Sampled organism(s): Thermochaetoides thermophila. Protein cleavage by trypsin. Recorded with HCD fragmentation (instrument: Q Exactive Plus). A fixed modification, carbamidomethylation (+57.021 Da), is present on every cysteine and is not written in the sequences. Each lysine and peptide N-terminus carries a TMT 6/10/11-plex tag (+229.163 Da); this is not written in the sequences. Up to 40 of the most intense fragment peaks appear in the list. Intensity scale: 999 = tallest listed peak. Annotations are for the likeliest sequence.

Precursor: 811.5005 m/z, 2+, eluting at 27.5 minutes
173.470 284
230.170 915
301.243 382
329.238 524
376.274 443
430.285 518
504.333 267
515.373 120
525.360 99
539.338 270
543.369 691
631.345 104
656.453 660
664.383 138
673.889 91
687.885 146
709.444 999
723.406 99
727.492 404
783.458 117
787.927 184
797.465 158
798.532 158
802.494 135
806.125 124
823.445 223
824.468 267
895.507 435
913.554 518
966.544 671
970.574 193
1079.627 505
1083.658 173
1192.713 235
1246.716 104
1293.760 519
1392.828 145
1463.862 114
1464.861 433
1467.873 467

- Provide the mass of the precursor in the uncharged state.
  1620.986 Da; that is (m/z − 1.00728) times 2.

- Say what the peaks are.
  376.274 (y1 +K) | 539.338 (y2 +Y) | 709.444 (y4 +GL) | 824.468 (y5 +D) | 895.507 (y6 +A) | 966.544 (y7 +A) | 1079.627 (y8 +I) | 1192.713 (y9 +I) | 1293.760 (y10 +T) | 329.238 (b1 +V) | 430.285 (b2 +T) | 543.369 (b3 +I) | 656.453 (b4 +I) | 727.492 (b5 +A) | 798.532 (b6 +A) | 913.554 (b7 +D) | 970.574 (b8 +G) | 1083.658 (b9 +L) | 1246.716 (b10 +Y) | 525.360 (b3-18) | 301.243 (a1) | 515.373 (a3) | 802.494 (p-18^2+) | 230.170 (cleaved tag)

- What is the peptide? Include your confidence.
    VTIIAADGLYK (prob. 99%)

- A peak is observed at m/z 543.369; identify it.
  m/z: 543.369 | Ion: b3 | Description: the first 3 residues (VTI), charge 1+

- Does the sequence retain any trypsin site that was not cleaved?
  The peptide contains none.

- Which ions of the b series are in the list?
  b1, b2, b3, b4, b5, b6, b7, b8, b9 and b10.